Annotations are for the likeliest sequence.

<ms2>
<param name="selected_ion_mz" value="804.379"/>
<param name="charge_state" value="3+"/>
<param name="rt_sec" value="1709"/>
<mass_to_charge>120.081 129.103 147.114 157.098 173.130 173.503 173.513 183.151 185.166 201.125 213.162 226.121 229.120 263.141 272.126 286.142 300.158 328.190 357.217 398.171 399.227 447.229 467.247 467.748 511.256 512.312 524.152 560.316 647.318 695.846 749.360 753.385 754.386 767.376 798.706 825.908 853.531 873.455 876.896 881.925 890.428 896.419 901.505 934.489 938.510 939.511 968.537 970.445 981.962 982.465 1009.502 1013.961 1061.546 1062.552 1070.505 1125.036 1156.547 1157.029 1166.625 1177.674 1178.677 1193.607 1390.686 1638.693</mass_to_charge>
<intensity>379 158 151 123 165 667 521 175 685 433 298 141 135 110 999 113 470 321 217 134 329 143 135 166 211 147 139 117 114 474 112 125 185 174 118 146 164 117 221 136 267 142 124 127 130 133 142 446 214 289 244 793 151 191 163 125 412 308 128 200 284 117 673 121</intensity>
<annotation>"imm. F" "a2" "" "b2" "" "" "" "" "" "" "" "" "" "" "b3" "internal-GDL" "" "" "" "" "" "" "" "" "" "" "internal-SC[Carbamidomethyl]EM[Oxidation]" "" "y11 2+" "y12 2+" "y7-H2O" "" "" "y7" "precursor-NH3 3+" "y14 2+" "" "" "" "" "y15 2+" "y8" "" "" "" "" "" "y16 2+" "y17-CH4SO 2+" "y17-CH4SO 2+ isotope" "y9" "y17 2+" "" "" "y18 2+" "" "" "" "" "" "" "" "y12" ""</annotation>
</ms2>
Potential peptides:
* VGDLSC[Carbamidomethyl]EM[Oxidation]IPHFLESFAEASR [0.99]
Intensity explained: 40%; Protein: Imidazoleglycerol-phosphate dehydratase (HIS3, P06633); Residues: 152-172; Taxon: Saccharomyces cerevisiae; Order not fixed by the main ion series: V1-G2, M8-I9, H11-F12, S15-R21

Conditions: Sample origin: Saccharomyces cerevisiae. Digestion was done with trypsin. Fragmentation by HCD.